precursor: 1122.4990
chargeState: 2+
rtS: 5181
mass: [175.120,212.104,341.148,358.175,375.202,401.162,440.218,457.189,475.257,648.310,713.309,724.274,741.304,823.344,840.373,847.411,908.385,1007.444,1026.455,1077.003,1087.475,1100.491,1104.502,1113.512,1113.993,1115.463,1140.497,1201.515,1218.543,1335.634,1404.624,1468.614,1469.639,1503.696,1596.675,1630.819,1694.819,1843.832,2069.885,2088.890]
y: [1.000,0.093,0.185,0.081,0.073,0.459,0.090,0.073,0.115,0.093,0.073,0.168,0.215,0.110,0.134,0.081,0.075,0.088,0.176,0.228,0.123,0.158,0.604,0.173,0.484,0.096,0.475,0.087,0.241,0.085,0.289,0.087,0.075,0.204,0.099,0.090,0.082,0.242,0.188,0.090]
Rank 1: C(+39.99)TRPNEVWNPC(+57.02)AQC(+57.02)LAER (confidence 70%)
Observed mass: 2242.983 Da
Fragment annotation: 175.120 [y1], 212.104 [int. PN], 341.148 [int. PNE], 358.175 [y3-NH3], 375.202 [y3], 401.162 [b3], 440.218 [int. PNEV], 457.189 [int. PC(+57.02)AQ], 713.309 [a6], 724.274 [b6-NH3], 741.304 [b6], 823.344 [b7-NH3], 840.373 [b7], 847.411 [y7], 1007.444 [y8], 1026.455 [b8], 1087.475 [y9-NH3], 1104.502 [y9], 1113.993 [precursor-NH3^2], 1140.497 [b9], 1201.515 [y10-NH3], 1218.543 [y10], 1404.624 [y11], 1468.614 [b12], 1503.696 [y12], 1596.675 [b13], 1843.832 [y15], 2069.885 [b17]

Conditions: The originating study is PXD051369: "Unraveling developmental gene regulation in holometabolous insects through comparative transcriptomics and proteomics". Source organism: Bombyx mori. Conditions of this sample: material: whole animal; time: egg, freshly laid (white); stage: egg. Protease for the digest: trypsin. Setup: Orbitrap Exploris 480, HCD.